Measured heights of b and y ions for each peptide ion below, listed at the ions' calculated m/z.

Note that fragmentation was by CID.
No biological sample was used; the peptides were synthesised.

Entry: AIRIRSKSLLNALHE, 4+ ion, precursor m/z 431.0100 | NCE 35
148.060 ; intensité 3 "y1"
285.119 ; intensité 8 "y2"
292.145 ; intensité 1 "y5^2+"
342.557 ; intensité 2 "b9^3+"
348.687 ; intensité 1 "y6^2+"
371.208 ; intensité 100 "y10^3+"
380.252 ; intensité 15 "b10^3+"
398.203 ; intensité 17 "y3"
413.275 ; intensité 5 "b7^2+"
418.266 ; intensité 3 "b11^3+"
441.945 ; intensité 2 "b12^3+"
456.791 ; intensité 1 "b8^2+"
469.241 ; intensité 17 "y4"
479.640 ; intensité 3 "b13^3+"
513.333 ; intensité 9 "b9^2+"
525.326 ; intensité 29 "b14^3+"
556.309 ; intensité 4 "y10^2+"
569.875 ; intensité 13 "b10^2+"
583.283 ; intensité 24 "y5"
626.896 ; intensité 2 "b11^2+"
662.415 ; intensité 7 "b12^2+"
696.367 ; intensité 2 "y6"
697.447 ; intensité 1 "b6"
718.957 ; intensité 18 "b13^2+"

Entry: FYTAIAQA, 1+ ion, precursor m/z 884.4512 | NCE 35
289.151 ; intensité 2 "y3"
311.139 ; intensité 2 "b2"
402.235 ; intensité 7 "y4"
412.187 ; intensité 5 "b3"
473.272 ; intensité 3 "y5"
483.224 ; intensité 15 "b4"
574.320 ; intensité 10 "y6"
596.308 ; intensité 69 "b5"
667.345 ; intensité 77 "b6"
737.383 ; intensité 1 "y7"
795.404 ; intensité 100 "b7"

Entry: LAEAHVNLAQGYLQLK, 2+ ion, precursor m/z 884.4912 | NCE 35
260.197 ; intensité 3 "y2"
314.171 ; intensité 2 "b3"
385.208 ; intensité 2 "b4"
388.255 ; intensité 6 "y3"
501.340 ; intensité 13 "y4"
522.267 ; intensité 21 "b5"
552.793 ; intensité 1 "b11^2+"
574.327 ; intensité 1 "y10^2+"
621.336 ; intensité 52 "b6"
623.861 ; intensité 1 "y11^2+"
634.325 ; intensité 8 "b12^2+"
664.403 ; intensité 7 "y5"
690.867 ; intensité 6 "b13^2+"
692.391 ; intensité 38 "y12^2+"
721.424 ; intensité 34 "y6"
727.909 ; intensité 41 "y13^2+"
735.378 ; intensité 23 "b7"
754.896 ; intensité 10 "b14^2+"
792.431 ; intensité 18 "y14^2+"
811.438 ; intensité 6 "b15^2+"
827.949 ; intensité 7 "y15^2+"
848.462 ; intensité 34 "b8"
849.483 ; intensité 33 "y7"
919.500 ; intensité 19 "b9"
920.520 ; intensité 49 "y8"
1033.604 ; intensité 19 "y9"
1047.558 ; intensité 23 "b10"
1104.580 ; intensité 6 "b11"
1147.647 ; intensité 100 "y10"
1246.715 ; intensité 46 "y11"
1267.643 ; intensité 19 "b12"
1380.727 ; intensité 19 "b13"
1383.774 ; intensité 11 "y12"
1454.811 ; intensité 2 "y13"
1508.786 ; intensité 12 "b14"
1621.870 ; intensité 5 "b15"

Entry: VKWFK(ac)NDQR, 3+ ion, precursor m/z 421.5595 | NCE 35
175.119 ; intensité 4 "y1"
209.606 ; intensité 2 "y3^2+"
228.171 ; intensité 21 "b2"
266.627 ; intensité 8 "y4^2+"
303.178 ; intensité 84 "y2"
351.680 ; intensité 48 "y5^2+"
366.216 ; intensité 77 "b5^2+"
414.250 ; intensité 5 "b3"
480.751 ; intensité 36 "b7^2+"
518.254 ; intensité 100 "y7^2+"
532.247 ; intensité 80 "y4"
544.780 ; intensité 3 "b8^2+"
561.318 ; intensité 12 "b4"
582.301 ; intensité 55 "y8^2+"
702.353 ; intensité 4 "y5"
731.424 ; intensité 8 "b5"
845.467 ; intensité 1 "b6"

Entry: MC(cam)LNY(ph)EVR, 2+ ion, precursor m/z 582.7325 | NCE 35
175.119 ; intensité 3 "y1"
274.187 ; intensité 12 "y2"
292.078 ; intensité 30 "b2"
403.230 ; intensité 7 "y3"
405.162 ; intensité 11 "b3"
437.197 ; intensité 2 "y6^2+"
517.212 ; intensité 40 "y7^2+"
519.205 ; intensité 5 "b4"
646.260 ; intensité 12 "y4"
760.303 ; intensité 52 "y5"
762.235 ; intensité 5 "b5"
873.387 ; intensité 100 "y6"
891.278 ; intensité 9 "b6"
990.346 ; intensité 4 "b7"
1033.417 ; intensité 8 "y7"

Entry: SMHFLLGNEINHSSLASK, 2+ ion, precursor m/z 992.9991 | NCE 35
305.182 ; intensité 3 "y3"
356.139 ; intensité 12 "b3"
418.266 ; intensité 3 "y4"
503.207 ; intensité 18 "b4"
505.298 ; intensité 6 "y5"
571.787 ; intensité 2 "b10^2+"
592.330 ; intensité 13 "y6"
616.291 ; intensité 33 "b5"
697.338 ; intensité 2 "b12^2+"
729.375 ; intensité 55 "b6"
740.854 ; intensité 1 "b13^2+"
741.899 ; intensité 2 "y14^2+"
784.370 ; intensité 5 "b14^2+"
786.397 ; intensité 12 "b7"
815.433 ; intensité 14 "y15^2+"
840.912 ; intensité 12 "b15^2+"
843.432 ; intensité 24 "y8"
876.430 ; intensité 30 "b16^2+"
883.963 ; intensité 62 "y16^2+"
900.440 ; intensité 8 "b8"
919.946 ; intensité 24 "b17^2+"
949.483 ; intensité 2 "y17^2+"
956.516 ; intensité 17 "y9"
1029.482 ; intensité 17 "b9"
1085.559 ; intensité 11 "y10"
1142.566 ; intensité 18 "b10"
1199.601 ; intensité 19 "y11"
1256.623 ; intensité 100 "y12"
1369.707 ; intensité 47 "y13"
1393.668 ; intensité 13 "b12"
1480.700 ; intensité 6 "b13"
1482.791 ; intensité 25 "y14"
1567.732 ; intensité 4 "b14"
1629.859 ; intensité 13 "y15"
1680.816 ; intensité 10 "b15"
1751.853 ; intensité 7 "b16"

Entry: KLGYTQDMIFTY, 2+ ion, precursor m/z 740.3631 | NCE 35
283.129 ; intensité 33 "y2"
430.197 ; intensité 28 "y3"
462.271 ; intensité 10 "b4"
525.768 ; intensité 5 "b9^2+"
543.281 ; intensité 6 "y4"
563.319 ; intensité 9 "b5"
599.302 ; intensité 7 "b10^2+"
649.826 ; intensité 67 "b11^2+"
674.322 ; intensité 8 "y5"
691.377 ; intensité 10 "b6"
789.349 ; intensité 4 "y6"
806.404 ; intensité 7 "b7"
917.407 ; intensité 4 "y7"
937.445 ; intensité 19 "b8"
1018.455 ; intensité 12 "y8"
1050.529 ; intensité 100 "b9"
1181.518 ; intensité 1 "y9"
1197.597 ; intensité 83 "b10"
1238.540 ; intensité 3 "y10"
1298.645 ; intensité 8 "b11"

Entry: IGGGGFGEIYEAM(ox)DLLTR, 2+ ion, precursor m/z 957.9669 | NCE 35
276.167 ; intensité 2 "y2"
389.251 ; intensité 9 "y3"
489.246 ; intensité 6 "b6"
502.335 ; intensité 13 "y4"
546.267 ; intensité 2 "b7"
617.362 ; intensité 10 "y5"
675.310 ; intensité 15 "b8"
764.397 ; intensité 15 "y6"
787.382 ; intensité 2 "y13^2+"
788.394 ; intensité 24 "b9"
815.893 ; intensité 2 "y14^2+"
835.434 ; intensité 40 "y7"
844.403 ; intensité 2 "y15^2+"
872.914 ; intensité 12 "y16^2+"
901.425 ; intensité 14 "y17^2+"
964.477 ; intensité 14 "y8"
1080.500 ; intensité 15 "b11"
1127.540 ; intensité 100 "y9"
1151.537 ; intensité 9 "b12"
1240.624 ; intensité 46 "y10"
1298.572 ; intensité 4 "b13"
1369.667 ; intensité 10 "y11"
1413.599 ; intensité 9 "b14"
1426.688 ; intensité 35 "y12"
1526.683 ; intensité 4 "b15"
1573.757 ; intensité 6 "y13"
1639.767 ; intensité 4 "b16"
1740.815 ; intensité 2 "b17"